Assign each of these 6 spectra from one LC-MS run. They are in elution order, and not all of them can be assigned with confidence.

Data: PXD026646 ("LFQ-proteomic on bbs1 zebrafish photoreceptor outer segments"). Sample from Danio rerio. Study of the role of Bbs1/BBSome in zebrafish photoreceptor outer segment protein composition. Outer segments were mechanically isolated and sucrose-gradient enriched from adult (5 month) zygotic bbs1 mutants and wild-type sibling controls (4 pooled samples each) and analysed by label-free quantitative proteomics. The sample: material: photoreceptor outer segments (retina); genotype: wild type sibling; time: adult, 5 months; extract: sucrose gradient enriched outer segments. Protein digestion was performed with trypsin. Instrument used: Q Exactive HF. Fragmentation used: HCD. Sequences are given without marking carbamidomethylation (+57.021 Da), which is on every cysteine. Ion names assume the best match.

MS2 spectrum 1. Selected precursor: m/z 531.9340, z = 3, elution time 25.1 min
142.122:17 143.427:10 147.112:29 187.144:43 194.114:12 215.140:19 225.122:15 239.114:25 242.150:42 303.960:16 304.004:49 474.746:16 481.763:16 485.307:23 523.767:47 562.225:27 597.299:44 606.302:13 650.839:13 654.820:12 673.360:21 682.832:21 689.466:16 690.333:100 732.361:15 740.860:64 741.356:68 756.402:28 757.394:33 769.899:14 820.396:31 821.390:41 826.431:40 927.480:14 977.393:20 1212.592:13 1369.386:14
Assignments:
- y_1, 147.11
- a_2, 187.14
- b_2, 215.14
- y_8^2, 523.77
- y_9^2, 597.30
- y_10^2, 654.82
- y_11^2, 690.33
- y_12^2, 740.86
- y_12^2+i, 741.36
Candidate sequences:
1) LTADFREDQDQKK (prob. 98%)
Mods: none | Bond coverage: 6 of 12 | Species: Danio rerio | Order not shown by the fragments: R6-K12

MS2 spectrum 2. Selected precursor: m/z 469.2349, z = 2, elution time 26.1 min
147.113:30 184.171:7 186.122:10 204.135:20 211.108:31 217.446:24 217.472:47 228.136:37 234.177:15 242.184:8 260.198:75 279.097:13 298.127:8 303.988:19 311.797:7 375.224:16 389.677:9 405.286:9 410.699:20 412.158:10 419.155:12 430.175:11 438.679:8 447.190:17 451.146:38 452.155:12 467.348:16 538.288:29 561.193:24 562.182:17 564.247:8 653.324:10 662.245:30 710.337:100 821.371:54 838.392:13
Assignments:
- y_1, 147.11
- b_2-17, 211.11
- b_2, 228.14
- y_2, 260.20
- int. DY, 279.10
- y_3, 375.22
- y_7-18^2, 410.70
- int. GDYD, 451.15
- y_4, 538.29
- y_5, 653.32
- y_6, 710.34
- y_7-17, 821.37
- y_7, 838.39
Candidate sequences:
1) VQGDYDIK (prob. 99%)
Mods: none | Bond coverage: 7 of 7 | Species: Danio rerio | Order not shown by the fragments: none

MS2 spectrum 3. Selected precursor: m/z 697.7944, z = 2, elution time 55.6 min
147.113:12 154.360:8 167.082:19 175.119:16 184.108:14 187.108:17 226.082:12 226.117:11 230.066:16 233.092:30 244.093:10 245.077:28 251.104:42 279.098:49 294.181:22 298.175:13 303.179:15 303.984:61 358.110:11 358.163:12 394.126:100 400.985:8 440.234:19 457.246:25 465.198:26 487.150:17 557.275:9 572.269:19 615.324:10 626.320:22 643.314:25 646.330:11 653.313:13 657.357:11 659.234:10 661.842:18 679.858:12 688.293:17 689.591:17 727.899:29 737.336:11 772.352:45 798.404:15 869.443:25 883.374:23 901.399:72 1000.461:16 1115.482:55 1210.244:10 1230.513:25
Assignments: none
Candidate sequences: no reliable match

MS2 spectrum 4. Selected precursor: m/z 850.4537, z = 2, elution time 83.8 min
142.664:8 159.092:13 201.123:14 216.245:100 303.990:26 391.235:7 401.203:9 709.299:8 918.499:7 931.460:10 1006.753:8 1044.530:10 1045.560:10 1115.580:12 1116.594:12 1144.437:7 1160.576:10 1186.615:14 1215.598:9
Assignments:
- b_4, 401.20
- y_8, 931.46
- y_10, 1115.58
- y_11, 1186.62
Candidate sequences:
1) TALDLAALATEHAQFK (prob. 90%)
Mods: none | Bond coverage: 4 of 15 | Species: Danio rerio | Order not shown by the fragments: T1-D4, A7-L8, A9-K16

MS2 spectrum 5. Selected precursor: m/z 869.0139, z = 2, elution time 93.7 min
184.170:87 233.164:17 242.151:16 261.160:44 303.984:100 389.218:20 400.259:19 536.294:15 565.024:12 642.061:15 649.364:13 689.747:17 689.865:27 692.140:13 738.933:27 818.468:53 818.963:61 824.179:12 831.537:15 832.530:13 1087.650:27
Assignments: none
Candidate sequences: no peptide assigned

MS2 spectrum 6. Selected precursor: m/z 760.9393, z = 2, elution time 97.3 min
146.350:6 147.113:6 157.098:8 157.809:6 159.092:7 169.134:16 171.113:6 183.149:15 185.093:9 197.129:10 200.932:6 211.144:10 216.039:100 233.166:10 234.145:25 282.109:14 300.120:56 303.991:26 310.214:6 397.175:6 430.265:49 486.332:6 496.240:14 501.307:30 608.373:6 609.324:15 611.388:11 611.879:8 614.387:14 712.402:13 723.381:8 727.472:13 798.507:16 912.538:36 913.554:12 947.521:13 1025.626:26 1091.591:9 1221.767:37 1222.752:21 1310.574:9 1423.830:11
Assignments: none
Candidate sequences: unidentified